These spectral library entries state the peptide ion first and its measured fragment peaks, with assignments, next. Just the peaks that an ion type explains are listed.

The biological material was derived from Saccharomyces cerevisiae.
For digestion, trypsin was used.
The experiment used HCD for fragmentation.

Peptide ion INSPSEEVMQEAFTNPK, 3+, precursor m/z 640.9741
-----
* (101.072,27) [immonium Q]
* (102.056,18) [immonium E]
* (104.053,76) [immonium M]
* (120.081,100) [immonium F]
* (129.103,68) [y1-H2O+]
* (130.086,17) [y1-NH3+]
* (147.113,36) [y1+]
* (228.136,14) [b2+]
* (244.167,28) [y2+]
* (443.180,12) [PSEE internal]
* (459.260,15) [y4+]
* (606.329,24) [y5+]
* (677.365,19) [y6+]
* (757.335,8) [b7+]
* (795.375,10) [y14-NH3++]
* (806.407,21) [y7+]
* (856.409,9) [b8+]
* (934.460,15) [y8+]
* (1065.525,17) [y9+]
-----
Confidence: almost certain, 99%

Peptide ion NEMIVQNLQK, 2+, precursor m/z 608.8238
-----
* (101.071,23) [immonium Q]
* (102.055,38) [immonium E]
* (104.053,33) [immonium M]
* (129.103,56) [y1-H2O+]
* (130.087,20) [y1-NH3+]
* (147.114,33) [y1+]
* (216.099,66) [a2+]
* (217.137,14) [MI-CO internal]
* (226.083,33) [b2-H2O+]
* (228.136,16) [VQ internal]
* (243.109,9) [QN internal]
* (244.094,100) [b2+]
* (245.132,9) [MI internal]
* (258.145,15) [y2-NH3+]
* (275.171,11) [y2+]
* (342.178,14) [VQN internal]
* (375.136,53) [b3+]
* (455.262,17) [IVQN internal]
* (502.299,21) [y4+]
* (613.337,19) [y5-NH3+]
* (630.357,35) [y5+]
* (729.428,84) [y6+]
* (842.513,52) [y7+]
* (973.547,40) [y8+]
-----
Confidence: almost certain, 99%

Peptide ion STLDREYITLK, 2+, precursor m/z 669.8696
-----
* (129.103,61) [y1-H2O+]
* (130.087,52) [y1-NH3+]
* (136.076,13) [immonium Y]
* (147.113,100) [y1+]
* (161.092,15) [a2+]
* (187.145,18) [TL-CO internal]
* (189.087,17) [b2+]
* (215.140,9) [TL internal]
* (242.187,8) [y2-H2O+]
* (260.198,42) [y2+]
* (284.162,6) [b3-H2O+]
* (361.246,30) [y3+]
* (433.207,5) [b7++]
* (461.775,10) [y7++]
* (531.271,7) [b9-H2O++]
* (540.276,10) [b9++]
* (573.300,5) [b5+]
* (660.866,16) [precursor-H2O++]
* (702.341,15) [b6+]
* (865.408,54) [b7+]
* (950.499,31) [a8+]
* (978.492,56) [b8+]
* (1020.541,5) [y8-NH3+]
* (1037.564,6) [y8+]
* (1051.548,17) [a9+]
* (1061.531,46) [b9-H2O+]
* (1079.542,75) [b9+]
* (1150.652,7) [y9+]
* (1164.629,35) [a10+]
* (1192.624,35) [b10+]
-----
Confidence: almost certain, 99%

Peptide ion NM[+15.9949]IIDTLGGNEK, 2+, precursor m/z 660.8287
-----
* (102.056,9) [immonium E]
* (129.103,53) [y1-H2O+]
* (130.087,12) [y1-NH3+]
* (147.114,33) [y1+]
* (198.088,16) [b2-CH4SO+]
* (245.061,10) [b2-NH3+]
* (258.147,7) [y2-H2O+]
* (262.087,100) [b2+]
* (276.158,7) [y2+]
* (311.174,9) [b3-CH4SO+]
* (375.172,17) [b3+]
* (390.199,7) [y3+]
* (447.220,12) [y4+]
* (504.247,32) [y5+]
* (617.323,13) [y6+]
* (718.379,20) [y7+]
* (815.406,7) [y8-H2O+]
* (816.389,8) [y8-NH3+]
* (833.399,35) [y8+]
* (946.490,33) [y9+]
-----
Confidence: almost certain, 99%

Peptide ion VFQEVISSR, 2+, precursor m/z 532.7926
-----
* (101.071,36) [immonium Q]
* (102.056,4) [immonium E]
* (120.081,100) [immonium F]
* (173.129,6) [IS-CO internal]
* (175.119,16) [y1+]
* (201.125,8) [IS internal]
* (219.150,66) [a2+]
* (230.115,4) [QE-CO internal]
* (247.145,15) [b2+]
* (258.111,10) [QE internal]
* (262.153,5) [y2+]
* (276.135,16) [FQ internal]
* (332.159,5) [y3-NH3+]
* (339.169,4) [QEV-H2O internal]
* (349.185,29) [y3+]
* (357.180,6) [QEV internal]
* (375.204,6) [b3+]
* (400.719,28) [y7-H2O++]
* (405.178,5) [FQE internal]
* (462.269,43) [y4+]
* (504.248,7) [b4+]
* (561.338,43) [y5+]
* (672.365,9) [y6-H2O+]
* (690.382,80) [y6+]
* (800.434,9) [y7-H2O+]
* (801.414,23) [y7-NH3+]
* (818.440,94) [y7+]
* (965.508,17) [y8+]
-----
Confidence: almost certain, 99%